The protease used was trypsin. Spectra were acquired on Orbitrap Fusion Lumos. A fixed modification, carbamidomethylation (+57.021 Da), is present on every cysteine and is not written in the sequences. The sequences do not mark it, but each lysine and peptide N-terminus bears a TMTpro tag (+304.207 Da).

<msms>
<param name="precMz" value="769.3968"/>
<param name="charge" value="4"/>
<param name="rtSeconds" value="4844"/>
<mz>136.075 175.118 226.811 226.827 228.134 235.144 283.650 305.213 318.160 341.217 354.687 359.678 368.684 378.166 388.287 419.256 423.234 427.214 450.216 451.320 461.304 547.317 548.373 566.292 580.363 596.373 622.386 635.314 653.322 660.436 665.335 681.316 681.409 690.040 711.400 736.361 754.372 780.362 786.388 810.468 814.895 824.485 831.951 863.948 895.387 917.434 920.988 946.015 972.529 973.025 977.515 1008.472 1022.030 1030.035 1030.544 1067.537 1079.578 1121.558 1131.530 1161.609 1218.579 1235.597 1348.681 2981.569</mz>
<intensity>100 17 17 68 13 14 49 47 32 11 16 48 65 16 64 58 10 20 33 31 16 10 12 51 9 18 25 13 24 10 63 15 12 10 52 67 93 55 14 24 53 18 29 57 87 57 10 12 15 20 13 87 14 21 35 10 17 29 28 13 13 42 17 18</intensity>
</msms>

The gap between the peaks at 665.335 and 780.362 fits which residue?
The distance between the peaks is 115.027, which fits the residue mass of aspartate (D), 115.027.

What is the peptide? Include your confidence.
NM[+15.9949]STYVDYKINLLDDNQFTR (confident, 99%)

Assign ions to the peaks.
{"175.118": "y1", "423.234": "y3", "665.335": "y5", "780.362": "y6", "895.387": "y7", "1008.472": "y8", "1121.558": "y9", "1235.597": "y10", "1348.681": "y11", "972.529": "y13^2", "1030.035": "y14^2", "1079.578": "y15^2", "419.256": "b1", "566.292": "b2", "653.322": "b3", "754.372": "b4", "917.434": "b5", "1131.530": "b7", "863.948": "b9^2", "977.515": "b11^2", "1218.579": "y10-17", "635.314": "b3-18", "736.361": "b4-18", "1067.537": "b7-64", "228.134": "internal IN", "341.217": "internal INL", "378.166": "internal YVD", "596.373": "internal YK", "660.436": "internal KIN", "711.400": "internal DYK", "810.468": "internal VDYK", "824.485": "internal DYKI", "136.075": "imm. Y", "305.213": "cleaved tag", "973.025": "y13^2 M+1", "1030.544": "y14^2 M+1"}

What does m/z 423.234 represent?
At m/z 423.234: y3, corresponding to the last 3 residues (FTR), charge 1+.

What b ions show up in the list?
b1, b2, b3, b4, b5, b7, b9 and b11.